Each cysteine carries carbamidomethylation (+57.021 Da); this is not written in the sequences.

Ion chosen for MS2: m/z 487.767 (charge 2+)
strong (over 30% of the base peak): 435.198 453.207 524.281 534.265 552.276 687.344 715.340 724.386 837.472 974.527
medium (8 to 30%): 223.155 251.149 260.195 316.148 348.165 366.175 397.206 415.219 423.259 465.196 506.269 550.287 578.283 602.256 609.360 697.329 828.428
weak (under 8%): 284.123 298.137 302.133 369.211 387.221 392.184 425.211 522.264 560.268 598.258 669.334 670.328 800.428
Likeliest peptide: HLN[Deamidated]SVYLK
Chance of being right: 0.99
Modified residues: deamidation on N3
Molecular formula: C45H71N11O13
Theoretical neutral mass: 973.5233 Da
Intensity explained: 89%
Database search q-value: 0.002
Source protein: CUB and zona pellucida-like domain-containing protein 1 (Cuzd1, P70412)
Species: Mus musculus
Assignments: a2 (223.155); b2 (251.149); y2 (260.195); N[Deamidated]SV-H2O internal (284.123); LN[Deamidated]S-H2O internal (298.137); N[Deamidated]SV internal (302.133); LN[Deamidated]S internal (316.148); b3-H2O (348.165); b3 (366.175); LN[Deamidated]SV internal (415.219); y3 (423.259); a4 (425.211); b4-H2O (435.198); b4 (453.207); N[Deamidated]SVY internal (465.196); a5 (524.281); b5-H2O (534.265); b5 (552.276); y5 (609.360); a6 (687.344); b6-H2O (697.329); b6 (715.340); y6 (724.386); a7 (800.428); b7 (828.428); y7 (837.472); precursor (974.527)

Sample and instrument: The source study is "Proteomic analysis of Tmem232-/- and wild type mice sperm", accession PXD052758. Sample from Mus musculus. The protease used was trypsin. Data were collected on timsTOF Pro. Peaks come from MaxQuant's processed lists, in which most multiply charged fragments are given as 1+.